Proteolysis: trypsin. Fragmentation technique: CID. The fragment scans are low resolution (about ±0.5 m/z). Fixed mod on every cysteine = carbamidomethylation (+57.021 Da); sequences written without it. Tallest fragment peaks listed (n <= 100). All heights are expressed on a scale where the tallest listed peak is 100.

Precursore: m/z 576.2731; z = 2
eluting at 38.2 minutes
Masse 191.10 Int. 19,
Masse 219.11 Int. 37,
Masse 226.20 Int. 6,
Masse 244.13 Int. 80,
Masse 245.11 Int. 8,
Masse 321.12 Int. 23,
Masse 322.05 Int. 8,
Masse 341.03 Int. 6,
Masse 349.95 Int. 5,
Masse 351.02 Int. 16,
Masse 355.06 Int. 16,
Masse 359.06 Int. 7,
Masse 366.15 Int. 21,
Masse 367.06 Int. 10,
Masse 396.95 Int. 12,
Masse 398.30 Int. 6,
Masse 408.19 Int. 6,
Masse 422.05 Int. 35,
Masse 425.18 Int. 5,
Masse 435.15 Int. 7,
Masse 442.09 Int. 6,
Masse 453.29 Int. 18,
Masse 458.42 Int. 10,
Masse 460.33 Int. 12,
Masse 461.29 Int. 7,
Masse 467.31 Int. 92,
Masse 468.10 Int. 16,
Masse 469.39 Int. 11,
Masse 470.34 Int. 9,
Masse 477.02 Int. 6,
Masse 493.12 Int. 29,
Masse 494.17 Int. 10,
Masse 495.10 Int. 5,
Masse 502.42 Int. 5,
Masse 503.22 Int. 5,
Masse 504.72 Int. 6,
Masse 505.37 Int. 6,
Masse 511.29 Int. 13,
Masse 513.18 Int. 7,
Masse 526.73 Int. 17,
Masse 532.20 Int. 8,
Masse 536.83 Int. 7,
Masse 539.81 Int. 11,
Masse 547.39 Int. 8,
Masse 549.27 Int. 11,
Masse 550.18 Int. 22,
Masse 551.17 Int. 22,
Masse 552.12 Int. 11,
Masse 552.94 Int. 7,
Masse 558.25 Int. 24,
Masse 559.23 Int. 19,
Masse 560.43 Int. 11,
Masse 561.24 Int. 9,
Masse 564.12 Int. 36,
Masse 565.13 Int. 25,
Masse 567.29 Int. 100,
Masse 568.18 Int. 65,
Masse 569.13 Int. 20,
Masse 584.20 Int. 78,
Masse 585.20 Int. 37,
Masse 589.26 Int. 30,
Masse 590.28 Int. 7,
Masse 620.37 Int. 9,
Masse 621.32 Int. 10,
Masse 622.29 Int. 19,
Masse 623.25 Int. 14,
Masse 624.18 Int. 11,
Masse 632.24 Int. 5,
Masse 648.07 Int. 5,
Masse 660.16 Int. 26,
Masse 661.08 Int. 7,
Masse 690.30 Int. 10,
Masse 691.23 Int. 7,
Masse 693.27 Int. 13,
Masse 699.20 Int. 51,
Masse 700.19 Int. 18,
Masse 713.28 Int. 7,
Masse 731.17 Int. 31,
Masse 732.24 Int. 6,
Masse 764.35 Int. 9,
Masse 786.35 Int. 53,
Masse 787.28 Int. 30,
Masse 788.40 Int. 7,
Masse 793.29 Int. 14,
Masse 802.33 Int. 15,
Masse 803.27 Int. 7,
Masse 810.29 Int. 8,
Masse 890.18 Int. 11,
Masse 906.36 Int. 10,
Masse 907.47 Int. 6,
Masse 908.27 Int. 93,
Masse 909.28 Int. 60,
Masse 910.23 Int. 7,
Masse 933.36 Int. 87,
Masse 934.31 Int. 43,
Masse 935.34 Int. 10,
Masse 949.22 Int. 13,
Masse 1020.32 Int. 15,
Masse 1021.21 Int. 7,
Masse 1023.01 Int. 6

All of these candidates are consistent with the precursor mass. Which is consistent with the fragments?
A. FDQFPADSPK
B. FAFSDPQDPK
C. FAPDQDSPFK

Candidate B: FAFSDPQDPK. Matched b and y ions per candidate: 3 for A, 15 for B and 5 for C.

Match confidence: 0.99
Peaks accounted for:
m/z 191.10: a2+
m/z 219.11: b2+
m/z 226.20: y2-H2O+
m/z 244.13: y2+
m/z 359.06: y3+
m/z 366.15: b3+
m/z 425.18: a4+
m/z 435.15: b4-H2O+
m/z 453.29: b4+
m/z 467.31: y8++
m/z 550.18: b5-H2O+
m/z 567.29: p-H2O++
m/z 584.20: y5+
m/z 585.20: y5+ iso1
m/z 699.20: y6+
m/z 700.19: y6+ iso1
m/z 786.35: y7+
m/z 787.28: y7+ iso1
m/z 793.29: b7+
m/z 908.27: b8+
m/z 909.28: b8+ iso1
m/z 933.36: y8+
m/z 934.31: y8+ iso1